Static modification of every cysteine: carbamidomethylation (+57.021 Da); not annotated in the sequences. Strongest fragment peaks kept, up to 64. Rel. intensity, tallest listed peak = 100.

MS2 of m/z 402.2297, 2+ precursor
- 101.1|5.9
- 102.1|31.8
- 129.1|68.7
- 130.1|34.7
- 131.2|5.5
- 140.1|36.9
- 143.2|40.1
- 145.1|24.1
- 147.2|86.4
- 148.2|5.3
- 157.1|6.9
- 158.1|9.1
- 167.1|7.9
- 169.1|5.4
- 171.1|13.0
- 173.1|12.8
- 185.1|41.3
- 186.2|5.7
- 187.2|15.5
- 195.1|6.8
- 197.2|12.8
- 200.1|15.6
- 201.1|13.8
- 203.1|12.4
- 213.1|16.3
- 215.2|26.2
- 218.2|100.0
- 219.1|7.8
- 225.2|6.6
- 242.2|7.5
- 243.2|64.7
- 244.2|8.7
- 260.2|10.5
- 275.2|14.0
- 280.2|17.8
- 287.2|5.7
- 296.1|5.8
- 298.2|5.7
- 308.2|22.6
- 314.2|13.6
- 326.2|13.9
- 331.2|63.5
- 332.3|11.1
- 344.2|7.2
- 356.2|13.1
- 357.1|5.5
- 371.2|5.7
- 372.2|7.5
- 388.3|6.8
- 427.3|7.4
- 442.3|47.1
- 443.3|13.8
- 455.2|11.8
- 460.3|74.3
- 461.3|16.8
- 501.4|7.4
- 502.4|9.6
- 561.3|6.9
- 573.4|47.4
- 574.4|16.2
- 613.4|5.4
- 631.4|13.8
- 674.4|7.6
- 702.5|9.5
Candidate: ETLEIAK - 40%; else ETLELAK - 40%; else TIEEIAK - 15%
Measured neutral mass: 802.445 Da
Assignments for the leading candidate: 102.1 [a1], 129.1 [y1-H2O], 147.2 [y1], 200.1 [y2-H2O], 203.1 [a2], 213.1 [b2-H2O], 218.2 [y2], 326.2 [b3-H2O], 331.2 [y3], 344.2 [b3], 455.2 [b4-H2O], 460.3 [y4], 461.3 [y4 M+1], 573.4 [y5], 574.4 [y5 M+1], 674.4 [y6]

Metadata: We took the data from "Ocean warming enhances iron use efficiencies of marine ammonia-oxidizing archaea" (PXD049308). The sample under study is from Nitrosopumilus maritimus SCM1. Protein cleavage by trypsin. Recorded on Orbitrap Fusion. Expect fragment mass errors of up to 0.5 m/z.